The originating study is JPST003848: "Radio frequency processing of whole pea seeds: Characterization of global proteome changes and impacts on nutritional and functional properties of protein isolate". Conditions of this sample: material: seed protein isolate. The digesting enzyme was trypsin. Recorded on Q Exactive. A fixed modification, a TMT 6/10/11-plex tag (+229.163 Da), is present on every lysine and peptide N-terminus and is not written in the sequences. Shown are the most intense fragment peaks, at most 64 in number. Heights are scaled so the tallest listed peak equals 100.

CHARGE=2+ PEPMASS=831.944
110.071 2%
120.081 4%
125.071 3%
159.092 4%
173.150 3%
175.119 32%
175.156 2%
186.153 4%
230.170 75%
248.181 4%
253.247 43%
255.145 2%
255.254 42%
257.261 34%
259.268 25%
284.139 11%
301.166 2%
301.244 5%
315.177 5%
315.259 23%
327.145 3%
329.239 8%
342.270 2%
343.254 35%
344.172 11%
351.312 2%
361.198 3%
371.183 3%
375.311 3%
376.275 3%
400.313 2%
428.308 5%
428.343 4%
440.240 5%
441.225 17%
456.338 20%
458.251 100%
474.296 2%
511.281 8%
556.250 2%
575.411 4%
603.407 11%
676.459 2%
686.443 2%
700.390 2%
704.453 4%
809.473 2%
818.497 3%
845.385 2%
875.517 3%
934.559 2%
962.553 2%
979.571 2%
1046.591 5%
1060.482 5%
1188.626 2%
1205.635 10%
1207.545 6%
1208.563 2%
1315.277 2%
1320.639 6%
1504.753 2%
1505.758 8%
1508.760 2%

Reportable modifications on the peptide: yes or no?
No, there is none to report.

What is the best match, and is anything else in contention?
IIFTNGSQDPWR 0.99

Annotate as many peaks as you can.
- y1, 175.119
- y2, 361.198
- y3, 458.251
- y7, 845.385
- y9, 1060.482
- y10, 1207.545
- y11, 1320.639
- b1, 343.254
- b2, 456.338
- b3, 603.407
- b4, 704.453
- b5, 818.497
- b6, 875.517
- b7, 962.553
- b9, 1205.635
- y2-NH3, 344.172
- y3-H2O, 440.240
- y3-NH3, 441.225
- y4-NH3, 556.250
- b4-H2O, 686.443
- a1, 315.259
- a2, 428.343
- a3, 575.411
- a4, 676.459
- a7, 934.559
- PW internal, 284.139
- immonium F, 120.081
- immonium W, 159.092
- cleaved tag, 230.170

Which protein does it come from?
Serine protease eda2 (KIW84_042964, A0A9D4XE43, Pisum sativum), residues 400 to 411.

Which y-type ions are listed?
y1, y2, y3, y7, y9, y10 and y11.

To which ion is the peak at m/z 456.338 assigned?
That peak, m/z 456.338, is b2: the first 2 residues (II), charge 1+.